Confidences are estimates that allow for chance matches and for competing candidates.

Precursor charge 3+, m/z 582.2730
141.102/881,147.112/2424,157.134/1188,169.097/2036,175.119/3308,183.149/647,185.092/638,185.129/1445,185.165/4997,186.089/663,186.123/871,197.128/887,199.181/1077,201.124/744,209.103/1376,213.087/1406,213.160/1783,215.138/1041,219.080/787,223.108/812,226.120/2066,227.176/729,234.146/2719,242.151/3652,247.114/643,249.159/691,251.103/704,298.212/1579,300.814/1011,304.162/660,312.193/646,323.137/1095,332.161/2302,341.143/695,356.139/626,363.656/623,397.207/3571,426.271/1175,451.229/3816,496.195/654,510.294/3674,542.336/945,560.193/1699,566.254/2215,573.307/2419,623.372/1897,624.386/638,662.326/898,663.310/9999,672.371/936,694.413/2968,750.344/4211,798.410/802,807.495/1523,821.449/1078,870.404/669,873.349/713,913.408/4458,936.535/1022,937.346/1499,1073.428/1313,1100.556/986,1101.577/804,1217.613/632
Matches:
#1 LQLAM[Oxidation]VC[Carbamidomethyl]YSPDFER, 99%
Modifications: oxidation on M5 and carbamidomethylation on C7 | Elemental formula: C76H117N19O24S2 | Mass error: +0.7 ppm | Bond coverage: 11 of 13 | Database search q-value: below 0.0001 | Measured neutral mass: 1743.797 Da | Stretches of unproven order: L1-Q2, L3-A4
Fragment assignments: 663.31 y_5; 913.41 y_7; 750.34 y_6; 451.23 y_3; 242.15 b_2; 175.12 y_1; 573.31 b_5; 332.16 y_5²⁺; 566.25 y_4; 226.12 y_3²⁺; 1073.43 y_8; 426.27 b_4; 672.37 b_6; 304.16 y_2
Probably mixed in: AHM[Oxidation]GM[Oxidation]FTELAILYSK, 3+, precursor 581.95. Ions: 147.11 y_1; 209.10 b_2; 234.15 y_2; 356.14 b_3; 397.21 y_3; 510.29 y_4; 560.19 b_5; 623.37 y_5; 694.41 y_6; 807.50 y_7; 936.54 y_8

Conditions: The biological source of the sample is Rattus norvegicus. The study asks how long-term dietary disulfiram changes the liver proteome in relation to its anti-obesity effects. Male Sprague-Dawley rats were fed standard diet alone or supplemented with a low or high dose of disulfiram for 12 weeks (8 per group). Livers were analysed by label-free proteomics. Digestion was done with trypsin. Acquired on Q Exactive with HCD.